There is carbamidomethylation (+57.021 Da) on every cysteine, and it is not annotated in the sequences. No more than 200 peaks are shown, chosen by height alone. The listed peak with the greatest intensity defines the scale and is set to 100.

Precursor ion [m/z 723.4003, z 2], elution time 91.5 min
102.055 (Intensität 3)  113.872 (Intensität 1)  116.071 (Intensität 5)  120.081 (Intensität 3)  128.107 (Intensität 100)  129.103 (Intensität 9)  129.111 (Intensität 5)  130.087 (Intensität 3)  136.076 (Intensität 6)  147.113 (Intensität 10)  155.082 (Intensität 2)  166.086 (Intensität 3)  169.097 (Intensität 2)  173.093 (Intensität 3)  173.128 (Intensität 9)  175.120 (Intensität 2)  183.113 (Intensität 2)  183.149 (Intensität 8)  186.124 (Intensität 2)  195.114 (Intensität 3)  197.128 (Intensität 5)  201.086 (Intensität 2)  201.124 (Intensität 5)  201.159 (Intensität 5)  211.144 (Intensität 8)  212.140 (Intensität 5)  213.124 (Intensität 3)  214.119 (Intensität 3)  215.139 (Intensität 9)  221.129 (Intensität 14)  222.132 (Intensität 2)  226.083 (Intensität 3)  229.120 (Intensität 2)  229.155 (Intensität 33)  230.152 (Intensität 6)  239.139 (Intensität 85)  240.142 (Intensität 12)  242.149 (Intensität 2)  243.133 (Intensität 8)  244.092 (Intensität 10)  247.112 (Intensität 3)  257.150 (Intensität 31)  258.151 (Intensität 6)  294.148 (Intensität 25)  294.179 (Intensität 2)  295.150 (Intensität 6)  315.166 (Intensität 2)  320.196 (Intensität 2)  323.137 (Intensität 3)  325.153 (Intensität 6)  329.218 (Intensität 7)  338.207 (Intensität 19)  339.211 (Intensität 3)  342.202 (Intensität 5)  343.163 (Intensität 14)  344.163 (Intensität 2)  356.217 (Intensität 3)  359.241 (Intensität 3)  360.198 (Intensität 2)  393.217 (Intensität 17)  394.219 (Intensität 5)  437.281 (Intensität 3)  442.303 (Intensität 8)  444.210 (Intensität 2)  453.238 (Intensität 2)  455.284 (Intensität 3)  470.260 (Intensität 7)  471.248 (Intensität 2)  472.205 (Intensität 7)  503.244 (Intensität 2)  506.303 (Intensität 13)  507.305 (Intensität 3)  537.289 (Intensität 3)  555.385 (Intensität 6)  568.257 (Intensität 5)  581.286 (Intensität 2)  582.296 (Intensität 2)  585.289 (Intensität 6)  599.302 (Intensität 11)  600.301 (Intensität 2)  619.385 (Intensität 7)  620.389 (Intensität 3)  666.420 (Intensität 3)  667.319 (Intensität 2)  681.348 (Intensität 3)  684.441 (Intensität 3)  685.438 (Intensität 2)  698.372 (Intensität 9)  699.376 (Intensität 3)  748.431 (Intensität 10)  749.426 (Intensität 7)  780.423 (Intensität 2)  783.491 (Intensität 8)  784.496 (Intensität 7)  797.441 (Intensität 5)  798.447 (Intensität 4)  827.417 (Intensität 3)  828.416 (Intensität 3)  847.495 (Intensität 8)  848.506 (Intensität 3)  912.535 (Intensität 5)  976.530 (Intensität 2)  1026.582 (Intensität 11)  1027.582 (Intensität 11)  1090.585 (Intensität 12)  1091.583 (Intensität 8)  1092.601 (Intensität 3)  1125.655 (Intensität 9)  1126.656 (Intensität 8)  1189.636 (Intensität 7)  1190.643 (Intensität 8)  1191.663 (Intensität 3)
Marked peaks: y1 +K at 147.11 | y2 +M[Oxidation] at 294.15 | y3 +V at 393.22 | y4 +L at 506.30 | y5 +L at 619.39 | y6 +E at 748.43 | y7 +V at 847.50 | y8 +E at 976.53 | y9 +N at 1090.59 | y10 +V at 1189.64 | b2 +[Acetyl]-IT at 257.15 | b3 +V at 356.22 | b4 +N at 470.26 | b5 +E at 599.30 | b6 +V at 698.37 | b7 +E at 827.42 | y1-H2O at 129.10 | y1-NH3 at 130.09 | y2-CH4SO at 230.15 | y3-CH4SO at 329.22 | y4-CH4SO at 442.30 | y5-CH4SO at 555.39 | y8-CH4SO at 912.54 | y9-CH4SO at 1026.58 | y9-NH3++ at 537.29 | y10-CH4SO at 1125.66 | b2-H2O at 239.14 | b3-H2O at 338.21 | b4-NH3 at 453.24 | b5-H2O at 581.29 | b6-NH3 at 681.35 | a1 at 128.11 | a2 at 229.16 | int TV-CO at 173.13 | int TV-H2O at 183.11 | int VN-CO at 186.12 | int TV at 201.12 | int VN at 214.12 | int EL-CO at 215.14 | int NE-H2O at 226.08 | int EV at 229.12 | int EL at 243.13 | int NE at 244.09 | int VM[Oxidation] at 247.11 | int TVN at 315.17 | int VNE-H2O at 325.15 | int VEL at 342.20 | int VNE at 343.16 | int LVM[Oxidation] at 360.20 | int TVNE at 444.21 | int VELL at 455.28 | int EVEL at 471.25 | int NEVE at 472.21 | Imm-E at 102.06 | a1 isotope at 129.11 | b2-H2O isotope at 240.14 | b2 isotope at 258.15 | y2 isotope at 295.15 | b3-H2O isotope at 339.21 | int VNE isotope at 344.16 | y3 isotope at 394.22 | y4 isotope at 507.31 | b5 isotope at 600.30 | y5 isotope at 620.39 | b6 isotope at 699.38 | y7 isotope at 848.51 | y9-CH4SO isotope at 1027.58 | y9 isotope at 1091.58 | y10-CH4SO isotope at 1126.66 | y10 isotope at 1190.64
Candidate: [Acetyl]-ITVNEVELLVM[Oxidation]K (likely, 80%)
Precursor neutral mass: 1444.786 Da

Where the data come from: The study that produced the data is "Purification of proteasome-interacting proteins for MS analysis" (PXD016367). Derived from Homo sapiens. The study screens for proteins that interact with the proteasome in human HCT116 cells. Cells with an endogenous PSMD6-EGFP-3xFLAG knock-in and untagged wild-type cells were formaldehyde cross-linked, and proteasome complexes were affinity-purified with anti-FLAG beads for LC-MS/MS, with wild type as the background control. Sample details: strain: HCT116; material: cells; genotype: PSMD6-EGFP-3xFLAG knock-in (homozygous); treatment: formaldehyde cross-linking 0.2%; extract: anti-FLAG pull-down, FLAG peptide elution. Protein cleavage by trypsin. Instrument and fragmentation method: Q Exactive, HCD.